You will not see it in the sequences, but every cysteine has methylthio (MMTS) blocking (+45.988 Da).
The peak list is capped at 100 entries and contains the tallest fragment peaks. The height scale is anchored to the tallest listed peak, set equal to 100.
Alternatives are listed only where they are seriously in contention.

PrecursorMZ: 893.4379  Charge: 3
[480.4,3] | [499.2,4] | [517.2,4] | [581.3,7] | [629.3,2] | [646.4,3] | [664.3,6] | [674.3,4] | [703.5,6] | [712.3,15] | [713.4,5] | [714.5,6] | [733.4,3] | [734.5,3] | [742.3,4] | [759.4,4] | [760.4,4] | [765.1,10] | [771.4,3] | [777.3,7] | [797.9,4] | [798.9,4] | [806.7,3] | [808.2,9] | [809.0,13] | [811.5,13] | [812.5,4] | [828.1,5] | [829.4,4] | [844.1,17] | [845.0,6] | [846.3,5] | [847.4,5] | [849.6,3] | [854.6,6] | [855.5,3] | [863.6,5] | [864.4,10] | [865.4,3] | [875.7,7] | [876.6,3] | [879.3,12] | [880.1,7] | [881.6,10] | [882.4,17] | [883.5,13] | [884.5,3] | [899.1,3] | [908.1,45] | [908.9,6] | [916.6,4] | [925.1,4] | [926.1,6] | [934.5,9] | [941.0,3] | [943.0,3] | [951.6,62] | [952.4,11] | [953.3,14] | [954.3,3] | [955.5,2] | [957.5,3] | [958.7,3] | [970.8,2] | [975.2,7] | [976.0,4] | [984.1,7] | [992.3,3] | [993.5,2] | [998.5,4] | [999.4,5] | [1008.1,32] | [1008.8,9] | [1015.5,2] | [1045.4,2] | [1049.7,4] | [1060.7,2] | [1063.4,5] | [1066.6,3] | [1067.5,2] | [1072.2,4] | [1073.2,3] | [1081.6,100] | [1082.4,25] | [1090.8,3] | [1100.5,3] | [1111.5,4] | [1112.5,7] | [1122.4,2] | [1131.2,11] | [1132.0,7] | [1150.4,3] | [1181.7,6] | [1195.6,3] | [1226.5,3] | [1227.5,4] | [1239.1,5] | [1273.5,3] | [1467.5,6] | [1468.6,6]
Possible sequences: no confident match
Observed mass: 2677.292 Da

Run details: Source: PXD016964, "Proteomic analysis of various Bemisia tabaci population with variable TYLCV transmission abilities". Species of origin: Bemisia tabaci. Experimental condition: material: whole adult insects; medium: cotton seedlings. Protein digestion was performed with trypsin. Data were collected on LTQ Orbitrap Velos. Fragment tolerance: 0.5 m/z.